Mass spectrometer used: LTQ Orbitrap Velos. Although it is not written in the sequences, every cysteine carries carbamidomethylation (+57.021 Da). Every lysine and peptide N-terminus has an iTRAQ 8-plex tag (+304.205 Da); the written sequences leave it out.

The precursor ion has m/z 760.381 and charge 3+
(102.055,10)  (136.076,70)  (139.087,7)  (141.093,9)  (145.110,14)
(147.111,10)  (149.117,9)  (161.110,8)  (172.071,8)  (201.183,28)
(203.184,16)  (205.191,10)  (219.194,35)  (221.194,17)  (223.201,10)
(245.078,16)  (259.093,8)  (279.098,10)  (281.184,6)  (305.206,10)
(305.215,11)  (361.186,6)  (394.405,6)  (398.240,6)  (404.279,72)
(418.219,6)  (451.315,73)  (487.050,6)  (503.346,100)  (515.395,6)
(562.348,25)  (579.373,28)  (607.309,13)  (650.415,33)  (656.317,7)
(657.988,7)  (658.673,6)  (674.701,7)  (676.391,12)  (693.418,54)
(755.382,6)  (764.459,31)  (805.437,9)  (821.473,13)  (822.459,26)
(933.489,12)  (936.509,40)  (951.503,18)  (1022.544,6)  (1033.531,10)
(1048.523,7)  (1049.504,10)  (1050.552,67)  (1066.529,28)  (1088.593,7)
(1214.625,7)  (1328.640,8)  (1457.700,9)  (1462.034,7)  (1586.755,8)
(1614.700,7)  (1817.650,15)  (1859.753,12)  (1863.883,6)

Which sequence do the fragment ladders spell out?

Neutral mass 2278.121 Da (precursor m/z 760.381, 3+).

y-ion ladder, read starting at the C-terminus, from H2O plus a proton (19.018):
y1 451.315: +432.297 = K(+304.21)
y2 579.373: +128.058 = Q
y3 693.418: +114.045 = N
y4 822.459: +129.041 = E
y5 951.503: +129.044 = E
y6 1066.529: +115.026 = D
How far from the last y ion to MH+? 1212.60 = a gap (residues unknown)

b series | from N-terminus | start H+ (1.007):
b1 404.279: +403.272 = V with the terminal +304.21
b2 503.346: +99.067 = V
b3 650.415: +147.069 = F
b4 764.459: +114.044 = N
b5 821.473: +57.014 = G
b6 936.509: +115.036 = D
b7 1050.552: +114.043 = N
b9 1328.640: +278.088 = a gap (could be D + Y, or M + M(+15.99), in either order)
b10 1457.700: +129.060 = E

Between the cleavages of b 1050.552 and y 1066.529, by the precursor mass: 163.05 = Y

The peptide VVFNGDNYDEENQK is the match, with a theoretical mass of 2278.133 Da.

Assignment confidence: 99%
Labelled peaks: 102.055: Imm-E | 136.076: Imm-Y | 172.071: internal-NG | 245.078: internal-DE | 259.093: internal-EE | 279.098: internal-YD | 305.215: cleaved tag | 361.186: internal-VFN | 404.279: b1 | 451.315: y1 | 503.346: b2 | 562.348: y2-NH3 | 579.373: y2 | 650.415: b3 | 676.391: y3-NH3 | 693.418: y3 | 764.459: b4 | 805.437: y4-NH3 | 821.473: b5 | 822.459: y4 | 933.489: y5-H2O | 936.509: b6 | 951.503: y5 | 1022.544: a7 | 1033.531: b7-NH3 | 1048.523: y6-H2O | 1049.504: y6-NH3 | 1050.552: b7 | 1066.529: y6 | 1328.640: b9 | 1457.700: b10